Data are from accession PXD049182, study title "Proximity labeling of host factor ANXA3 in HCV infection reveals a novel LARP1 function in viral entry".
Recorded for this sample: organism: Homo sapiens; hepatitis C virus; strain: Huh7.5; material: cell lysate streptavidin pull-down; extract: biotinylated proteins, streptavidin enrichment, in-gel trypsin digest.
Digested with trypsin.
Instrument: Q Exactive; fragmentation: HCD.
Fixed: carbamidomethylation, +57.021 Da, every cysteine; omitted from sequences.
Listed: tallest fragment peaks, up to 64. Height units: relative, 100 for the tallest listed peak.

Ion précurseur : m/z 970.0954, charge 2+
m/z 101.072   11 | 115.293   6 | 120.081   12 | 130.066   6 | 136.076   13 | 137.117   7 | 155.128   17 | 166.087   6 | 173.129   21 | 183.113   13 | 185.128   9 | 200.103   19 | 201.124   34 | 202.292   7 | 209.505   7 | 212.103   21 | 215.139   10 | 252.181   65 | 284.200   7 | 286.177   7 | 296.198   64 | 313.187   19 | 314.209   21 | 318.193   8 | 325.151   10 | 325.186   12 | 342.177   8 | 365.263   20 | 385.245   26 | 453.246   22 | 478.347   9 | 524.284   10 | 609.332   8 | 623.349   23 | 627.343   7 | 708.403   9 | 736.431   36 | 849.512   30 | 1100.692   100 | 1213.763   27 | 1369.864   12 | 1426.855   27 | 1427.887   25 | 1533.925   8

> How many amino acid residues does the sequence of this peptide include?
The peptide has 19 residues.

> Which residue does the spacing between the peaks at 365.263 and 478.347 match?
The difference is 113.084, which corresponds to leucine or isoleucine (L/I), residue mass 113.084.

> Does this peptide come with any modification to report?
Yes, record a heavy SILAC label on K19.

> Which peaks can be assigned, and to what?
y10 1100.692 | y2 252.181 | b3-H2O 296.198 | b2 201.124 | y11 1213.763 | b4 385.245 | internal PNIQAV 623.349 | internal PNIQ 453.246 | internal PN 212.103 | a2 173.129 | b3 314.209 | y3 365.263 | internal IAQ 313.187 | internal AQ 200.103 | y1 155.128 | b2-H2O 183.113 | y13 1369.864 | internal LPN 325.186 | Q immonium 101.072 | internal PNIQA 524.284 | internal TI 215.139 | y4 478.347 | internal IA 185.128 | b8-H2O 708.403 | internal QGGV 342.177 | b7-H2O 609.332 | y1-H2O 137.117 | b7 627.343 | internal TIA 286.177

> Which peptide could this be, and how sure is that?
VTIAQGGVLPNIQAVLLPK(+8) - very strong

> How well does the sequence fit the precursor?
The m/z should be 970.0951 in theory, so the error is +0.3 ppm.